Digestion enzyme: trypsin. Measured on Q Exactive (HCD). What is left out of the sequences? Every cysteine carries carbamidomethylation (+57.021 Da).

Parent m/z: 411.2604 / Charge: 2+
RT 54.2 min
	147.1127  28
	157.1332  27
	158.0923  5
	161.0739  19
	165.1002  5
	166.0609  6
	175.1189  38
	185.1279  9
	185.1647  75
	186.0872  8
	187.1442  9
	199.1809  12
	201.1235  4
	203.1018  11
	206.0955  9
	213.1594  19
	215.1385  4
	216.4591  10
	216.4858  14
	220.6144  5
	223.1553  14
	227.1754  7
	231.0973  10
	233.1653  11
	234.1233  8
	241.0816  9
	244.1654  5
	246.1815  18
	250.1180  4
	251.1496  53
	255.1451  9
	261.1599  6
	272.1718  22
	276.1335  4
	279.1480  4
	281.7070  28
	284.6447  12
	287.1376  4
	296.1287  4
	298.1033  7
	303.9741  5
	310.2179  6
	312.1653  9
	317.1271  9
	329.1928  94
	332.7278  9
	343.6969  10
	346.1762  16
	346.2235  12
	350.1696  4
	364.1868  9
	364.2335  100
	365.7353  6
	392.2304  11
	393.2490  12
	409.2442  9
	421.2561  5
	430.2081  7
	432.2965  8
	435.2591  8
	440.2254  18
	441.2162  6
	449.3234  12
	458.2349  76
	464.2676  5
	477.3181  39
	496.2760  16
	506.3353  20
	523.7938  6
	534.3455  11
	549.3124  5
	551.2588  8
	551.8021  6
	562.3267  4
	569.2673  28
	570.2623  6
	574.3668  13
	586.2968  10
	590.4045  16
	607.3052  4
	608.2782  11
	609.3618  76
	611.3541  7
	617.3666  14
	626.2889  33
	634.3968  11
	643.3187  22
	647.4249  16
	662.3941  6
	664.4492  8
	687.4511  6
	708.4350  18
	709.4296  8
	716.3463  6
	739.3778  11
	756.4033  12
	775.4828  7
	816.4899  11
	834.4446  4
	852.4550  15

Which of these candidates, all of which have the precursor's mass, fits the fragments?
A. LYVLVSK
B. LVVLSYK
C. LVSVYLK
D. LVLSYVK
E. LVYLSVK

Option D, LVLSYVK. Per candidate, the matched b and y ions number 2 for A, 4 for B, 5 for C, 7 for D and 5 for E.

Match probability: 0.99
Annotated peaks: 147.11 (y1); 185.16 (a2); 213.16 (b2); 246.18 (y2); 409.24 (y3); 496.28 (y4); 609.36 (y5); 708.44 (y6)
Looks chimeric with: ILHLLGQEGPR [z=3] - 175.12 (y1); 227.18 (b2); 272.17 (y2); 329.19 (y3); 364.23 (b3); 458.23 (y4); 477.32 (b4); 586.30 (y5); 590.40 (b5); 643.32 (y6); 647.42 (b6); 756.40 (y7); 775.48 (b7)